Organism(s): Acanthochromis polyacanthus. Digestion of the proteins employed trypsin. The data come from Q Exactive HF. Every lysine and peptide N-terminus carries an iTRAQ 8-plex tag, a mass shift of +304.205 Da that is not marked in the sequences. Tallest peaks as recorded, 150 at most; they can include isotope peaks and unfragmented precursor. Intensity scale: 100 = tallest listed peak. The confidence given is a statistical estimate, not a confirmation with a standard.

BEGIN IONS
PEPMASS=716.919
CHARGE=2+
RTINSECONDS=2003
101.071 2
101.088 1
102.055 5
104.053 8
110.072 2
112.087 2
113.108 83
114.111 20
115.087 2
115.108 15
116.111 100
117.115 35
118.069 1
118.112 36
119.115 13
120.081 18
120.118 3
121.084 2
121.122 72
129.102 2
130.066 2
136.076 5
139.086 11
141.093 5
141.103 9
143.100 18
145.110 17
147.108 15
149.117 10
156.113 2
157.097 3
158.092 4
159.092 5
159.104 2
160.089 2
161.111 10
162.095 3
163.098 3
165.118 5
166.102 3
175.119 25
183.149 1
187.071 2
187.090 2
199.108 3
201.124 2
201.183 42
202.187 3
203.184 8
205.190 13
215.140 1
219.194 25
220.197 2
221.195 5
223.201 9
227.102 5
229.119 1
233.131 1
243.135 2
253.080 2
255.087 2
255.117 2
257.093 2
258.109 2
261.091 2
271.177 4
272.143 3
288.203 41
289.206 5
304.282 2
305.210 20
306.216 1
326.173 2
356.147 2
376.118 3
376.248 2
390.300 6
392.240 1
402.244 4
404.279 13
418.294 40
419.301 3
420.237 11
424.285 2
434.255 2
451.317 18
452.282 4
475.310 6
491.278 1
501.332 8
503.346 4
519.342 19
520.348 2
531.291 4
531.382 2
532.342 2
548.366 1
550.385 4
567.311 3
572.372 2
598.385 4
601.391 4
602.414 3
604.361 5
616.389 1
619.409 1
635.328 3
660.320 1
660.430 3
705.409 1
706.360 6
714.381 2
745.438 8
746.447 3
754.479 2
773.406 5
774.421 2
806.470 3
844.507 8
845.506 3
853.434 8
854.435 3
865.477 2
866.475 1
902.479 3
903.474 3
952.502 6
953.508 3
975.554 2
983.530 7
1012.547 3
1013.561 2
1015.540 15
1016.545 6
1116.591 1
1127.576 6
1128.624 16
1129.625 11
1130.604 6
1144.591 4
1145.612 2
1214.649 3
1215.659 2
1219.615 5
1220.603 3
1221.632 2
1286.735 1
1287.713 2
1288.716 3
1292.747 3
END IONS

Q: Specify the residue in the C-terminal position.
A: Arginine, written R.

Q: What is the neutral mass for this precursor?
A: By the relation M = (m/z − 1.00728) × 2, M is 1431.823 Da.

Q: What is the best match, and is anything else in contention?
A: ILELEENLR [almost certain, 99%]

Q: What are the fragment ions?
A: 116.111 tag reporter; 113.108 tag reporter; 121.122 tag reporter; 288.203 y2; 418.294 b1; 118.112 tag reporter; 117.115 tag reporter; 175.119 y1; 114.111 tag reporter; 305.210 intact tag; 1128.624 b7-NH3; 115.108 tag reporter; 1015.540 y8; 119.115 tag reporter; 1129.625 b7-NH3 iso1; 1016.545 y8 iso1; 390.300 a1; 773.406 y6; 102.055 imm(E); 289.206 y2 iso1; 271.177 y2-NH3; 402.244 y3; 531.291 y4; 158.092 y1-NH3; 419.301 b1 iso1; 660.430 b3; 120.118 tag reporter; 531.382 b2; 112.087 imm(R-NH3); 660.320 y5; 306.216 intact tag iso1